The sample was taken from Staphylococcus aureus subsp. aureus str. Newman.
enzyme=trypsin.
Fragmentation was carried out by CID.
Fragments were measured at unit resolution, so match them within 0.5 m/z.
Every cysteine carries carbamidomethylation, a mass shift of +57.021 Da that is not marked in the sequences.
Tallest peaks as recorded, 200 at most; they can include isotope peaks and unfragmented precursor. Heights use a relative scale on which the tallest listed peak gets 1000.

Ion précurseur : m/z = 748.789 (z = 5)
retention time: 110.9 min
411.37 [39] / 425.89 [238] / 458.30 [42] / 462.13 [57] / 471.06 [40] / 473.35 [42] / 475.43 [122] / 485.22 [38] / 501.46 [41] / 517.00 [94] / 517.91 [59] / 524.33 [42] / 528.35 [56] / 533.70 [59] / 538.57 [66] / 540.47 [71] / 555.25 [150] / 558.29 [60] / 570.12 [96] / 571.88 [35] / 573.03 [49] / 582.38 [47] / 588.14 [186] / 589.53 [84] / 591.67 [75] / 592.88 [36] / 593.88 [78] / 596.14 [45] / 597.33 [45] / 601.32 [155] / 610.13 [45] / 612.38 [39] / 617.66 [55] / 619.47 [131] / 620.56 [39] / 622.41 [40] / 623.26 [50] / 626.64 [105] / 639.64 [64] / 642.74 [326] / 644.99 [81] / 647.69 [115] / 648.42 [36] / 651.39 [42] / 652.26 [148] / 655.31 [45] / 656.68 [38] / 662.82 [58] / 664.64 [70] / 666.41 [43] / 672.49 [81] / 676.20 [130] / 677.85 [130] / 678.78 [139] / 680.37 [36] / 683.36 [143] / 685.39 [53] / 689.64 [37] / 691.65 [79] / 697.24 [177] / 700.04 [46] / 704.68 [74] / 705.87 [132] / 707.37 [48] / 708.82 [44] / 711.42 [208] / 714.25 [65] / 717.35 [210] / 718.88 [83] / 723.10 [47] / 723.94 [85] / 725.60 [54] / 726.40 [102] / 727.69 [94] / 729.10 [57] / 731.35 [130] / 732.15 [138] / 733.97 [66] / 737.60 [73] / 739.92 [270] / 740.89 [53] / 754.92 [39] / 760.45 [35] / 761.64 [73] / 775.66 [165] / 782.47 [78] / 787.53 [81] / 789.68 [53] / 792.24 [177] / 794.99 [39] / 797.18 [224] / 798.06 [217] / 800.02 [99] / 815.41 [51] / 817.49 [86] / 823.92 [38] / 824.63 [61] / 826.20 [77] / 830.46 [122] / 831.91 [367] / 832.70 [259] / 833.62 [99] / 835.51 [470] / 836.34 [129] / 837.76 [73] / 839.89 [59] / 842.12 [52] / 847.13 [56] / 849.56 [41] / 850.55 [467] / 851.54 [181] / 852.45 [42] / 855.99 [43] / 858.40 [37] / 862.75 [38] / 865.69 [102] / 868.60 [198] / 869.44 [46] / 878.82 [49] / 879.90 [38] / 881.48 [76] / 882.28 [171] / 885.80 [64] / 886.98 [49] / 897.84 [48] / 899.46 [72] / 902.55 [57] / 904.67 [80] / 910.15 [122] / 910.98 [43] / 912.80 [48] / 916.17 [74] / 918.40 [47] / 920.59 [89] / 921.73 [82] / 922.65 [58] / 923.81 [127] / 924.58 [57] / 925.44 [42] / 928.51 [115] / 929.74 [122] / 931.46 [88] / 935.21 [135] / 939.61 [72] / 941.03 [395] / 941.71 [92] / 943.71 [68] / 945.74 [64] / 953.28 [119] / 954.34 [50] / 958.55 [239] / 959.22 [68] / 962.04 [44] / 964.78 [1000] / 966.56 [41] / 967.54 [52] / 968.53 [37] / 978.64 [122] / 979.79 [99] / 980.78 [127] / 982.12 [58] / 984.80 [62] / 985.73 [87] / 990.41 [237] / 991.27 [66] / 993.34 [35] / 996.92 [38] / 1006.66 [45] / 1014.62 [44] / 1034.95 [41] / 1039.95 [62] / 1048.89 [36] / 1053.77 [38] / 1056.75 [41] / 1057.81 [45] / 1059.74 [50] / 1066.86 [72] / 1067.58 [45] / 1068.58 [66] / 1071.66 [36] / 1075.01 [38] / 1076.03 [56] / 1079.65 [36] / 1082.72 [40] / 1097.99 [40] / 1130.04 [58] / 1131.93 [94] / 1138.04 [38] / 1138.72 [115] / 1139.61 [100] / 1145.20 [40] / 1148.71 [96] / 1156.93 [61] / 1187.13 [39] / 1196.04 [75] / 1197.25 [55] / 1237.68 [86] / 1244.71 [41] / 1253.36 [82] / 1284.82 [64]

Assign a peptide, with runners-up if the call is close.
1) DK(+8)HPDADK(+8)LSVLNVNVGNDTLQIVCGAPNVEAGQK(+8) 99%

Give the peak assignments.
b5 = 601.32; b15^2 = 831.91; b23^3 = 835.51; y8 = 850.55; y8 13C = 851.54; y17^2 = 904.67; b17^2 = 910.15; y10 = 978.64; b21^2 = 1131.93; y11 = 1138.72; y11 13C = 1139.61; y12 = 1237.68

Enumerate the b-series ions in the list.
b5, b15, b17, b21 and b23.